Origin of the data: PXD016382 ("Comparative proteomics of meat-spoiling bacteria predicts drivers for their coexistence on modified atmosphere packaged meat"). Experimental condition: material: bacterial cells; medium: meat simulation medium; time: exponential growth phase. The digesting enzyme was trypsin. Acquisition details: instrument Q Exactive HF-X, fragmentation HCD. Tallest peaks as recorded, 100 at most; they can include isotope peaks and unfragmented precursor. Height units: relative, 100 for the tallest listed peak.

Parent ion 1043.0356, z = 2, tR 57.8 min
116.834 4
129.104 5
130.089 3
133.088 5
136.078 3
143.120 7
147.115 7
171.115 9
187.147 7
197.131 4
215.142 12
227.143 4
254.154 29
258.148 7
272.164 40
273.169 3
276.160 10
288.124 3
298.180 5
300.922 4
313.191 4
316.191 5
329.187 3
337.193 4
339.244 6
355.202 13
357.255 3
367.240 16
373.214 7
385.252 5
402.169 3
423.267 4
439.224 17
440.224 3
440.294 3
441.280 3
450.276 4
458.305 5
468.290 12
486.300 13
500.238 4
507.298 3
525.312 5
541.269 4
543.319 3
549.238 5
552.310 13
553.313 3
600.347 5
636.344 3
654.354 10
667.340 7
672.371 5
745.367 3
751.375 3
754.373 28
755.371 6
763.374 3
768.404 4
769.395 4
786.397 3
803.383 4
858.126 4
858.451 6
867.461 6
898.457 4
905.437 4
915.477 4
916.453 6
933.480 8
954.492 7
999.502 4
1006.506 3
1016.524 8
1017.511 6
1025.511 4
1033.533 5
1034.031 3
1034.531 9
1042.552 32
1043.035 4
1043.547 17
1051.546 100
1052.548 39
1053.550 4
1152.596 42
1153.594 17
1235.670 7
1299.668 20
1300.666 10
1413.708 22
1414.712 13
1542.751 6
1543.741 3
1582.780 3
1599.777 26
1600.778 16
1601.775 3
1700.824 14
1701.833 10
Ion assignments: 147.12 -> y1 +K | 276.16 -> y2 +E | 439.22 -> y3 +Y | 552.31 -> y4 +L | 667.34 -> y5 +D | 754.37 -> y6 +S | 867.46 -> y7 +I | 954.49 -> y8 +S | 1051.55 -> y9 +P | 1152.60 -> y10 +T | 1299.67 -> y11 +F | 1413.71 -> y12 +N | 1542.75 -> y13 +E | 1599.78 -> y14 +G | 1700.82 -> y15 +T | 171.12 -> b2 +GL | 272.16 -> b3 +T | 385.25 -> b4 +L | 486.30 -> b5 +T | 543.32 -> b6 +G | 672.37 -> b7 +E | 933.48 -> b9 +NF | 1034.53 -> b10 +T | 129.10 -> y1-H2O | 130.09 -> y1-NH3 | 258.15 -> y2-H2O | 1033.53 -> y9-H2O | 763.37 -> y13-NH3++ | 898.46 -> y16-H2O++ | 254.15 -> b3-H2O | 367.24 -> b4-H2O | 468.29 -> b5-H2O | 525.31 -> b6-H2O | 654.35 -> b7-H2O | 768.40 -> b8-H2O | 915.48 -> b9-H2O | 916.45 -> b9-NH3 | 1016.52 -> b10-H2O | 1017.51 -> b10-NH3 | 143.12 -> a2 | 357.26 -> a4 | 458.31 -> a5 | 1043.04 -> parent++ | 187.15 -> int LT-CO | 197.13 -> int LT-H2O | 215.14 -> int LT | 288.12 -> int TGE | 298.18 -> int PSI | 316.19 -> int TLT | 373.21 -> int TLTG | 402.17 -> int TGEN | 500.24 -> int PSISD | 136.08 -> immonium Y | 273.17 -> b3 M+1 | 440.22 -> y3 M+1 | 553.31 -> y4 M+1 | 755.37 -> y6 M+1 | 1052.55 -> y9 M+1 | 1053.55 -> y9 M+2 | 1153.59 -> y10 M+1 | 1300.67 -> y11 M+1 | 1414.71 -> y12 M+1 | 1600.78 -> y14 M+1 | 1601.78 -> y14 M+2 | 1701.83 -> y15 M+1
Peptide: GLTLTGENFTPSISDLYEK
Chance of being right: 99%
Chemical formula: C93H145N21O33
Calculated mass: 2084.0314 Da
Error: +12.1 ppm
Matched intensity: 80%
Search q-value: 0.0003
Precursor neutral mass: 2084.057 Da
Order taken from the database: G1-L2